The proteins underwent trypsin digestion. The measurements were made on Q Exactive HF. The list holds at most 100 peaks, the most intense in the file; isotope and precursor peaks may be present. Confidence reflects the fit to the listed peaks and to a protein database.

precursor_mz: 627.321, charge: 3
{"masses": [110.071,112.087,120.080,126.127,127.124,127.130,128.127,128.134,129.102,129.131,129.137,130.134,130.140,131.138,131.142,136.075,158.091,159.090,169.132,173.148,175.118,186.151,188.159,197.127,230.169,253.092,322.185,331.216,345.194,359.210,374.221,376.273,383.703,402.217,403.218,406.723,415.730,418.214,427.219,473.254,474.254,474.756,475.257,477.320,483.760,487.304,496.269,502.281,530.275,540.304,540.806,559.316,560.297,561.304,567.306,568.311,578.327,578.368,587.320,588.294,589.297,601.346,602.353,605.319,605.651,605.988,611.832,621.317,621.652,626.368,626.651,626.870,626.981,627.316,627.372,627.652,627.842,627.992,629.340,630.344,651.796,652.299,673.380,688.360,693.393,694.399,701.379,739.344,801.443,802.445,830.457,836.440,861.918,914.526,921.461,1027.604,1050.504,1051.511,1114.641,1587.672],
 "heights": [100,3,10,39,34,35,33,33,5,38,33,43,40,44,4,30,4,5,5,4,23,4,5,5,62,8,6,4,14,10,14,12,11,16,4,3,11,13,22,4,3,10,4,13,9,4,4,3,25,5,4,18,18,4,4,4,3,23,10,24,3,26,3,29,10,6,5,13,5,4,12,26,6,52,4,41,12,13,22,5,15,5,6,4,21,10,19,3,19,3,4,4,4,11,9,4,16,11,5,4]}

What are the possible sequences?
(tmt)-DGWLYGEHDTTK(tmt)
Conf.: 99%

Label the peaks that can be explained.
110.071 (H immonium), 230.169 (cleaved tag), 131.138 (reporter), 130.134 (reporter), 130.140 (reporter), 126.127 (reporter), 129.131 (reporter), 127.130 (reporter), 127.124 (reporter), 128.134 (reporter), 129.137 (reporter), 128.127 (reporter), 136.075 (Y immonium), 588.294 (b3), 578.368 (y3), 693.393 (y4), 701.379 (b4), 560.297 (a3), 402.217 (b2), 1050.504 (b7), 651.796 (b9++), 345.194 (b1), 374.221 (a2), 621.317 (precursor-H2O+++), 477.320 (y2), 376.273 (y1), 1051.511 (b7 M+1), 415.730 (y5++), 694.399 (y4 M+1), 921.461 (b6), 253.092 (internal HD), 673.380 (a4), 652.299 (b9++ M+1), 159.090 (W immonium), 621.652 (precursor-H2O+++ M+1), 830.457 (y5), 561.304 (a3 M+1), 131.142 (reporter), 403.218 (b2 M+1), 406.723 (y5-H2O++), 589.297 (b3 M+1)
Likely interfering peptide: (tmt)-ENGVHSLIIEPVTSR (3+), giving 175.118 (y1), 473.254 (b2), 530.275 (b3), 559.316 (y5), 629.340 (b4), 688.360 (y6), 801.443 (y7), 914.526 (y8), 1027.604 (y9), 1114.641 (y10)